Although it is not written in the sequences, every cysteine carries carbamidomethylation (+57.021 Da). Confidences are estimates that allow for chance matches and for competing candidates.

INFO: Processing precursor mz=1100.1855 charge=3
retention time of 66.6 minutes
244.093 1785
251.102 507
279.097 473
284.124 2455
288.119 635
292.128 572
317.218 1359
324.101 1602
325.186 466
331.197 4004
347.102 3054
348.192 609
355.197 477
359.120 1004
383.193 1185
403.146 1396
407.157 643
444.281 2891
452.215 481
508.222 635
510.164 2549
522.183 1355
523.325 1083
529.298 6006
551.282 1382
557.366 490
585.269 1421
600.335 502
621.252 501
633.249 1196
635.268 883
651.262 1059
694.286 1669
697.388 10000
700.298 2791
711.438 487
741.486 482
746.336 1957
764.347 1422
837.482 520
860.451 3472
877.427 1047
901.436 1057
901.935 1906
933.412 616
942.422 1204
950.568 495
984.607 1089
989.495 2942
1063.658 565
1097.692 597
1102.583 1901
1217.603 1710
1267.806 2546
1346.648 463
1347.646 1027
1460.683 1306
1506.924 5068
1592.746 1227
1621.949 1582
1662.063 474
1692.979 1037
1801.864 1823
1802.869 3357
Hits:
1) DTADFTLLDYQDVPLMNEDIEYPAPDAVK, probability 0.99
PTMs: none | Elemental formula: C147H220N32O52S | Share of listed intensity explained: 61% | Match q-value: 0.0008 | Protein's organism: Acetivibrio thermocellus | Neutral mass: 3297.535 Da | Stretches of unproven order: D1-A3, F5-T6, D9-V13, P14-M16, P25-D26, A27-K29
Matched peaks: internal QD at 244.09, internal DY-CO at 251.10, internal DY at 279.10, internal APD at 284.12, b3 at 288.12, internal YQ at 292.13, y3 at 317.22, internal NED at 359.12, internal PDAV at 383.19, b4 at 403.15, internal DYQ at 407.16, internal PAPDA at 452.22, internal DYQD at 522.18, y5 at 529.30, internal PAPDAV at 551.28, internal PLMNE at 585.27, y6 at 600.34, b6-H2O at 633.25, b6 at 651.26, y7 at 697.39, internal PLMNED at 700.30, b7-H2O at 746.34, b7 at 764.35, y8 at 860.45, b8 at 877.43, y16++ at 901.44, y16++ 13C at 901.94, y9 at 989.50, y10 at 1102.58, y11 at 1217.60, y12 at 1346.65, y13 at 1460.68, y16 at 1801.86, y16 13C at 1802.87
Probably co-isolated: ALYCADPAAGLITAAALILPSK, charge 2, m/z 1100.61; its peaks: y3 at 331.20, b3 at 348.19, y4 at 444.28, b4 at 508.22, y5 at 557.37, b6 at 694.29, y7 at 741.49, b9 at 933.41, y10 at 984.61, y11 at 1097.69, y13 at 1267.81, y16 at 1506.92, y17 at 1621.95, y18 at 1692.98

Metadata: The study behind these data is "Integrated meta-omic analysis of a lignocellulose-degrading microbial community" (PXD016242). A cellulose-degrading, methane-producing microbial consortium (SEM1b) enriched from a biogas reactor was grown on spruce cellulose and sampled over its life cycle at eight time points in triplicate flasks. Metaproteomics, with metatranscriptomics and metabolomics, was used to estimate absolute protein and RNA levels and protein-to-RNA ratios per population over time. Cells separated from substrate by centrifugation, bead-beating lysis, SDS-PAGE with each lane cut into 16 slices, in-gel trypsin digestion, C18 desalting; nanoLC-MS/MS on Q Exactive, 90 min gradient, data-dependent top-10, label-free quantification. Sample conditions: organism: SEM1b microbial consortium (Ruminiclostridium thermocellum, Coprothermobacter proteolyticus, Methanothermobacter thermautotrophicus and others); material: cells from culture; medium: spruce cellulose medium; time: 13 h. Cleaved with trypsin. Instrument used: Q Exactive. Fragmentation used: HCD.